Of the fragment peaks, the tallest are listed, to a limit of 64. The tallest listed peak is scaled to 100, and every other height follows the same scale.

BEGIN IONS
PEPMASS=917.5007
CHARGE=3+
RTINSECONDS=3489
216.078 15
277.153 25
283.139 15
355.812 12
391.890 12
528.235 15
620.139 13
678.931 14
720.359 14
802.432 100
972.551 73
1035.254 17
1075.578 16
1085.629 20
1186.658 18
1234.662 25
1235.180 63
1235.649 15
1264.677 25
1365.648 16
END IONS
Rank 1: GPQPSTPSLEGSSLLLTLGLPLDSDKK
P(correct): 0.60
Neutral mass: 2749.480 Da
Peak assignments: 283.139 b3 | 802.432 y7 | 972.551 y9 | 1085.629 y10 | 1186.658 y11 | 1234.662 y24^2

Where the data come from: The sample was taken from Toxoplasma gondii GT1. The digestion used trypsin. Note that the instrument was Q Exactive Plus.